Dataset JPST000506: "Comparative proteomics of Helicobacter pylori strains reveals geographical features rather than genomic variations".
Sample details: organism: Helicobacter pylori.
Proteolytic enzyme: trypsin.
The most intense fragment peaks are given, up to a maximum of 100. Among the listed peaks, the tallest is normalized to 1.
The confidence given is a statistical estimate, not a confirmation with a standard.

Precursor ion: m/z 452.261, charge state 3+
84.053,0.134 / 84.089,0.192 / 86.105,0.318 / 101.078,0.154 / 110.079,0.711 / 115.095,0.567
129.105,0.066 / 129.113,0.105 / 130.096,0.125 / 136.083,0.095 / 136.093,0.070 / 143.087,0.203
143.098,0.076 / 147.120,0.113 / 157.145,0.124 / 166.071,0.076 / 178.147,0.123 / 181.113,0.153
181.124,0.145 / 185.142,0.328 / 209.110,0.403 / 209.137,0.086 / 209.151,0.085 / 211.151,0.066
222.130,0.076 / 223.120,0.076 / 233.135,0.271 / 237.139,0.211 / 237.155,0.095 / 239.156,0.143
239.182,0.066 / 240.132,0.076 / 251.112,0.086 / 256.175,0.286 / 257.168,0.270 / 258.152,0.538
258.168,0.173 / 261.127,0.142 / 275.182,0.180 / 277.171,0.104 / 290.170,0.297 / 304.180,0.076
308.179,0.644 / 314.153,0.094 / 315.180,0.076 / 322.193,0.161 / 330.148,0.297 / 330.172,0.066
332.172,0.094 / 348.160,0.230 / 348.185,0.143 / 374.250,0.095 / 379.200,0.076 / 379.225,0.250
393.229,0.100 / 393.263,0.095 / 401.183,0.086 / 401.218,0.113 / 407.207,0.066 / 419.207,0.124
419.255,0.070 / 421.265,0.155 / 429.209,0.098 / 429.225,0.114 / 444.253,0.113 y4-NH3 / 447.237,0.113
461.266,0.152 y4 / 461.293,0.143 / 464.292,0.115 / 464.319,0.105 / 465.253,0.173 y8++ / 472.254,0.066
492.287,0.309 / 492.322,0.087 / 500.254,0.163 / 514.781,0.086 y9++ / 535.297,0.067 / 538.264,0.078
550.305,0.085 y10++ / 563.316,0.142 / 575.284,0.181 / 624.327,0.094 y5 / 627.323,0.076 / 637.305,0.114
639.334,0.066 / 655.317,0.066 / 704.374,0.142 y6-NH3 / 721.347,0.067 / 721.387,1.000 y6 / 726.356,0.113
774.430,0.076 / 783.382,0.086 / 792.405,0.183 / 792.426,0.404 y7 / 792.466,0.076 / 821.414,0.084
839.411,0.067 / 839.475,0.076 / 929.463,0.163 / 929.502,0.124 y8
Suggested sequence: AALAVHAPYSVQK
Estimated probability: 90%
Not ruled out: none in contention
Calculated mass: 1353.7405 Da | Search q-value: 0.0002 | Protein match: Adenosine deaminase (HP_0267, O25046) | Location: 175-187 | Order not shown by the fragments: A1-L3, S10-K13